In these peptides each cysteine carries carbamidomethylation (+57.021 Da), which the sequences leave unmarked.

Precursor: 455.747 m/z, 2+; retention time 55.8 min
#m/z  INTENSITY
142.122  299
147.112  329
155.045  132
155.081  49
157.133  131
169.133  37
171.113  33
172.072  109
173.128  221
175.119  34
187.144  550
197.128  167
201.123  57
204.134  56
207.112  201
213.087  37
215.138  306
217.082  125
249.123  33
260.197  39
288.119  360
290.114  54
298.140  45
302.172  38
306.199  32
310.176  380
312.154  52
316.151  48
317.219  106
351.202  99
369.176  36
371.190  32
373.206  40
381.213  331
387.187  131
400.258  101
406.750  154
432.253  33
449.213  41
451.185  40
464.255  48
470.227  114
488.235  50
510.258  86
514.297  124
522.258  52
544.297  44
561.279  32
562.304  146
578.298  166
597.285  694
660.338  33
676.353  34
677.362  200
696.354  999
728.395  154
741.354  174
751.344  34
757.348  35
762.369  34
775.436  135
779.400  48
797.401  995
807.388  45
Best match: ITVSEAYK
Conf.: secure
Theoretical neutral mass: 909.4807 Da; Cleavages seen: 7 of 7; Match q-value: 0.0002; Protein: Type II secretion system protein GspD (B9G79_10885, A0A1Z3N9B1); Species: Bdellovibrio bacteriovorus
Interpreted peaks: {"147.112": "y1", "173.128": "internal TV-CO", "187.144": "a2", "197.128": "b2-H2O", "201.123": "internal TV", "215.138": "b2", "217.082": "internal SE", "288.119": "internal SEA", "298.140": "internal VSE-H2O", "310.176": "y2", "316.151": "internal VSE", "381.213": "y3", "387.187": "internal VSEA", "510.258": "y4", "597.285": "y5", "696.354": "y6", "797.401": "y7"}

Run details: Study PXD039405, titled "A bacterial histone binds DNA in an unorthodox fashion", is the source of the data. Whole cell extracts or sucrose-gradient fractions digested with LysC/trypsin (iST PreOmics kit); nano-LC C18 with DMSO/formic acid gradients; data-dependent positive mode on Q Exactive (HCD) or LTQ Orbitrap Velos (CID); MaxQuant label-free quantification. The sample: organism: Bdellovibrio bacteriovorus; material: cells; extract: whole cell extract; method: Q Exactive, HCD, 120 min gradient. Proteolysis was carried out with trypsin. Fragmentation technique: HCD.